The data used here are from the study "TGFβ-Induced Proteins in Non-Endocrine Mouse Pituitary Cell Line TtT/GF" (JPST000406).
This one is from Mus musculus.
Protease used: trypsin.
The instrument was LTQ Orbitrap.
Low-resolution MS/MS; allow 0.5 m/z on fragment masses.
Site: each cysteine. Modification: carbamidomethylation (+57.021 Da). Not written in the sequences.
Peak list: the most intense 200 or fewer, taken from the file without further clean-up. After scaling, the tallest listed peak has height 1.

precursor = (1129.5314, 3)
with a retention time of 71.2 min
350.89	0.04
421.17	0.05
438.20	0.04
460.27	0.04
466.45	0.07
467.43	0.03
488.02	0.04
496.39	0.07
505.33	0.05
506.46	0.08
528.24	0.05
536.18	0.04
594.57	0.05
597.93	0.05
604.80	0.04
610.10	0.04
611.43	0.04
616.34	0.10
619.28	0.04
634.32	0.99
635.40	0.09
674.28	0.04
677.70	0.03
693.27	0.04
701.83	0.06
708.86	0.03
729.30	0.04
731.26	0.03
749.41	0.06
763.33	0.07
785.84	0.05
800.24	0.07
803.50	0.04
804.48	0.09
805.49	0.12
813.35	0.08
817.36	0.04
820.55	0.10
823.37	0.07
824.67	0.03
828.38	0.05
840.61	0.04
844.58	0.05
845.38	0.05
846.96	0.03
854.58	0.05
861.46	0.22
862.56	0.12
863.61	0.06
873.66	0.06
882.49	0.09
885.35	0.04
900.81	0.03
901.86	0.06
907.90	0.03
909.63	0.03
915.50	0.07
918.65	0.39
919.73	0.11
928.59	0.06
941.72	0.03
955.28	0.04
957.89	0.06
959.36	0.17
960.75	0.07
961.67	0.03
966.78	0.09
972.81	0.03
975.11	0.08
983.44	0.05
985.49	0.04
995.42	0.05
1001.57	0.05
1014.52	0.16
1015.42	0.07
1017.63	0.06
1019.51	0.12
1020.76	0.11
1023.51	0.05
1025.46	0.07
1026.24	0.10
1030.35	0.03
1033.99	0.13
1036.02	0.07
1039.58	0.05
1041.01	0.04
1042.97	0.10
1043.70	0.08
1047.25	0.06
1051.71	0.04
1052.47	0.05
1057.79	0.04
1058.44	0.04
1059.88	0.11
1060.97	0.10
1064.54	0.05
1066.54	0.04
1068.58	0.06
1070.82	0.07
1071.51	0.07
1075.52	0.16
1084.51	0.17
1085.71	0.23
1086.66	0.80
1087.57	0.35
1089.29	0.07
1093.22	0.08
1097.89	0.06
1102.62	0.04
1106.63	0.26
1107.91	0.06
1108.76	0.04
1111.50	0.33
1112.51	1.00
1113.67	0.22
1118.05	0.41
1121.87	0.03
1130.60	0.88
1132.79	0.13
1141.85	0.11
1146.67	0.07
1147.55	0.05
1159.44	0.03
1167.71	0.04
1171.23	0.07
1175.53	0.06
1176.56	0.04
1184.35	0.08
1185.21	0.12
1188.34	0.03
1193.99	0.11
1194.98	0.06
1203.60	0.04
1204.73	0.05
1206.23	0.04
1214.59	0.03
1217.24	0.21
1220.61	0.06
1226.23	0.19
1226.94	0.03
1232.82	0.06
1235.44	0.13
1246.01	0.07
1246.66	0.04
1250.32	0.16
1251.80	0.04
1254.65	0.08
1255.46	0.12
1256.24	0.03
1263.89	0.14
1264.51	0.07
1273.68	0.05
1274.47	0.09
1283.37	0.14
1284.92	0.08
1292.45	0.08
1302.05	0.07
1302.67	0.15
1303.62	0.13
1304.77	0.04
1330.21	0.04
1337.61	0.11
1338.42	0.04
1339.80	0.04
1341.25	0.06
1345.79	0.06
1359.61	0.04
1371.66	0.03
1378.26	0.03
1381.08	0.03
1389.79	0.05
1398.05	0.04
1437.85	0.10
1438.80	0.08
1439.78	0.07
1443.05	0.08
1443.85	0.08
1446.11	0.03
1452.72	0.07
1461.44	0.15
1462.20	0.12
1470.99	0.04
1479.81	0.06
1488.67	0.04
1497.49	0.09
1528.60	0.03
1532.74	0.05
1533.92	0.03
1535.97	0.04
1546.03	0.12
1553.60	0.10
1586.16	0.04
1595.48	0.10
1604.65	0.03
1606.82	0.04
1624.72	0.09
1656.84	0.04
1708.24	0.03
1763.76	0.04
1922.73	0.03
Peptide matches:
* TEHNQSYSQAGVTETEWTSGSSTGGPLQALTR(+6.02) (prob. 0.99)
Modified residues: a heavy SILAC label on R32
Mass error: -0.9 ppm
Matched intensity: 18%
Cleavages seen: 14 of 31
Protein match: Lamina-associated polypeptide 2, isoforms beta/delta/epsilon/gamma (Tmpo, Q61029)
Position in protein: 216-247
Taxon: Mus musculus
Order not fixed by the main ion series: T1-Q9, A10-G11, T13-E14, T15-E16, S19-S21, P26-Q28, A29-L30, T31-R32
Annotation:
y4+: 466.45
y7+: 804.48
y8+: 861.46
y9+: 918.65
y10+: 1019.51
y11+: 1106.63
y14+: 1337.61
y16+: 1624.72
y16++: 813.35
y20++: 1042.97
b9+: 1075.52
b11+: 1203.60
b12+: 1302.67
b14+: 1532.74
b17++: 975.11
b23++: 1235.44
b28++: 1461.44
b30++: 1553.60
b23-H2O++: 1226.23
b24-H2O++: 1254.65
b25-H2O++: 1283.37
y4+ isotope: 467.43
y8+ isotope: 862.56
y9+ isotope: 919.73
b12+ isotope: 1303.62
y14+ isotope: 1338.42
b14+ isotope: 1533.92